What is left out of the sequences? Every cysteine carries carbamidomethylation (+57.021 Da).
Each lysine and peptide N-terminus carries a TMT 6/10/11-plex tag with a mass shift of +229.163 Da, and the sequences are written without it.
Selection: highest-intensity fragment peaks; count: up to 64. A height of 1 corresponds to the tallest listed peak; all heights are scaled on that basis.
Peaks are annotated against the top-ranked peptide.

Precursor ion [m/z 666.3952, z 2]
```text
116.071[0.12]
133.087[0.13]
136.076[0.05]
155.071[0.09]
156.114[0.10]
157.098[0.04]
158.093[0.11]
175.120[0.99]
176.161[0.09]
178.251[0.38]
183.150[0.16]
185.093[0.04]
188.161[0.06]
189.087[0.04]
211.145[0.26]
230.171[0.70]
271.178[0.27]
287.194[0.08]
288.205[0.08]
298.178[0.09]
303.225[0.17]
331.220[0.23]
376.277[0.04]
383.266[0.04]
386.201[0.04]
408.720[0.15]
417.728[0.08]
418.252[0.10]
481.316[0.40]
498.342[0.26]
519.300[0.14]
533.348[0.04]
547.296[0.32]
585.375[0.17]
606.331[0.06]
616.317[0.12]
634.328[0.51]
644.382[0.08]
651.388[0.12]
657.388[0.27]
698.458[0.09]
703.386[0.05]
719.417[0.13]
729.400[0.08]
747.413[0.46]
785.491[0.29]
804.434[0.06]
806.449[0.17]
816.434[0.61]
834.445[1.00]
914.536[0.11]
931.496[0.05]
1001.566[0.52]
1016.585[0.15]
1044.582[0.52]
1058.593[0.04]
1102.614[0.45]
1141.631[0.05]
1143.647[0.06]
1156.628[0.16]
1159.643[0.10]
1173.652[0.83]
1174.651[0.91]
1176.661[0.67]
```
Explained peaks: 834.445 b6 | 175.120 y1 | 230.171 intact tag | 816.434 b6-H2O | 1044.582 b8 | 1001.566 y9 | 634.328 b4 | 747.413 b5 | 481.316 y4-NH3 | 547.296 b3 | 785.491 y7 | 271.178 y2-NH3 | 657.388 prec-H2O++ | 498.342 y4 | 211.145 int(PL) | 331.220 b1 | 303.225 a1 | 806.449 a6 | 585.375 y5 | 183.150 int(PL-CO) | 1016.585 a8 | 519.300 a3 | 719.417 a5 | 616.317 b4-H2O | 914.536 y8 | 158.093 y1-NH3 | 418.252 b2 | 698.458 y6 | 298.178 int(LSP) | 729.400 b5-H2O | 288.205 y2 | 606.331 a4 | 931.496 b7 | 157.098 int(SP-CO) | 185.093 int(SP)
ID: TSESLSPLIR (almost certain)
Formula: C55[13C]4H103N14[15N]O19
Theoretical neutral mass: 1330.7659 Da
Error: +7.4 ppm
Cleavages seen: 9 of 9
Protein: Extracellular solute-binding protein family 1 (Dhaf_4723, B8FYW6)
Protein's organism: Desulfitobacterium hafniense

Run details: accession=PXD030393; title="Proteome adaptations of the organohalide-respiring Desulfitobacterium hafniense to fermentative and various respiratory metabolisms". Sample organism: Desulfitobacterium hafniense DCB-2. The sample: strain: DCB-2; material: cells; extract: OFF-Gel peptide fraction; fraction: 08. The digesting enzyme was trypsin. Fragmentation was carried out by HCD, with Orbitrap Fusion Lumos as the instrument.